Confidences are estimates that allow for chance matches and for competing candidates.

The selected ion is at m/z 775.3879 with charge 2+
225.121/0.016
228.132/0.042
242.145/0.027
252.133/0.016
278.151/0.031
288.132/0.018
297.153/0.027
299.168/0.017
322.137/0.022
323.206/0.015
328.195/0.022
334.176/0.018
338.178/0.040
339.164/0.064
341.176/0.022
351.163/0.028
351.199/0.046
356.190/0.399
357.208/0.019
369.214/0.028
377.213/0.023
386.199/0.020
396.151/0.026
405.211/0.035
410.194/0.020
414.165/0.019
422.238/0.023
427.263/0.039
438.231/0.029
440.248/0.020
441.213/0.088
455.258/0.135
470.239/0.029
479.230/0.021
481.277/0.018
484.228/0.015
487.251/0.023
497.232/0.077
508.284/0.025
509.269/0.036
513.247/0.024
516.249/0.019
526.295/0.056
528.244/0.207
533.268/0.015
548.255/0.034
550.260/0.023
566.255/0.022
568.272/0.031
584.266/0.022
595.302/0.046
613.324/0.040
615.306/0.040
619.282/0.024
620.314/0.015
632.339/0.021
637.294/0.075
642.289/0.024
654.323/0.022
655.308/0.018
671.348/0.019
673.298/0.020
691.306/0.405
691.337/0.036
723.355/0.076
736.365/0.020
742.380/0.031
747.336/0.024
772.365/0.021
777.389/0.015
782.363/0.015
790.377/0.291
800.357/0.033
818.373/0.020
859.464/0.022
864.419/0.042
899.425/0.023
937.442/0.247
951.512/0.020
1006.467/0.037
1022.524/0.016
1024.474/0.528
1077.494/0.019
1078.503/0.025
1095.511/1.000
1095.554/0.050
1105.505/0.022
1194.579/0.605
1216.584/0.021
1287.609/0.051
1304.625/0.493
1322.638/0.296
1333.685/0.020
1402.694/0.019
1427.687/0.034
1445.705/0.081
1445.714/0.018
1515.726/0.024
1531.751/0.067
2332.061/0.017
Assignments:
  228.132 b2
  278.151 y2
  299.168 internal QVA
  328.195 a3
  334.176 internal SFV
  338.178 b3-H2O
  339.164 b3-NH3
  356.190 b3
  386.199 internal QVAS
  396.151 internal YSY-H2O
  405.211 internal VASF
  414.165 internal YSY
  427.263 a4
  438.231 b4-NH3
  441.213 y3
  455.258 b4
  497.232 internal SFVY
  508.284 b5-H2O
  509.269 b5-NH3
  526.295 b5
  528.244 y4
  548.255 y9^2
  613.324 b6
  673.298 y5-H2O
  691.306 y5
  742.380 b7-H2O
  772.365 y6-H2O
  790.377 y6
  859.464 b8
  937.442 y7
  1006.467 y8-H2O
  1022.524 b9
  1024.474 y8
  1077.494 y9-H2O
  1095.511 y9
  1194.579 y10
  1304.625 y11-H2O
  1322.638 y11
Suggested sequence: NLQVASFVYSYMK (0.99)
Mods: none; Formula: C72H108N16O20S; Calculated mass: 1548.7647 Da; Precursor error: -2.2 ppm; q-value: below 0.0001; Measured neutral mass: 1548.761 Da; Order taken from the database: N1-L2, M12-K13

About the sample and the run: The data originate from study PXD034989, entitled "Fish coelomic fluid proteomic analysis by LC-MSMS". Proteins were digested with trypsin. Data were collected on timsTOF Pro.